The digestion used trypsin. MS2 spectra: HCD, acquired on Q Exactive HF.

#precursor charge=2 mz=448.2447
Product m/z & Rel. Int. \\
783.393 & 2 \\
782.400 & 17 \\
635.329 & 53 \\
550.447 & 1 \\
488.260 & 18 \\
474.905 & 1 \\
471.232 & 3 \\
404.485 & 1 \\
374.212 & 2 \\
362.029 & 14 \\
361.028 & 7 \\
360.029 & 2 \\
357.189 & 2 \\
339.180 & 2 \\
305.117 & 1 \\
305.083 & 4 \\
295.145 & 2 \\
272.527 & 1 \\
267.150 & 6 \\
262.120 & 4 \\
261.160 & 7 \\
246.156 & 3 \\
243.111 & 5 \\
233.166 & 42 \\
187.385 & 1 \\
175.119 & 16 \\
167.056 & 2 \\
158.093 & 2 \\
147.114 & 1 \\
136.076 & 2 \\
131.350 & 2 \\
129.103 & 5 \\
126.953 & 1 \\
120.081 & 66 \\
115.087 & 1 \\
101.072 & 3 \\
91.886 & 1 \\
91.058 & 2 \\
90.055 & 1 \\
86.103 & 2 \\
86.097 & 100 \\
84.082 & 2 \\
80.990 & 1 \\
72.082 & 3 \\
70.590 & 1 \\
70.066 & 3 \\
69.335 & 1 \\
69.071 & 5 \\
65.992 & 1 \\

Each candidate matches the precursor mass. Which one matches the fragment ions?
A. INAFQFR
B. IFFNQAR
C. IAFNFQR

IFFNQAR, labeled B. Series b and y, matched ions: 2 for A, 7 for B and 2 for C.

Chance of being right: 99%
Interpreted peaks:
175.119 y1
246.156 y2
374.212 y3
488.260 y4
635.329 y5
782.400 y6
261.160 b2
158.093 y1-NH3
357.189 y3-NH3
471.232 y4-NH3
233.166 a2
243.111 int NQ
262.120 int FN
267.150 int FF-CO
295.145 int FF
86.097 immonium L/I
101.072 immonium Q
120.081 immonium F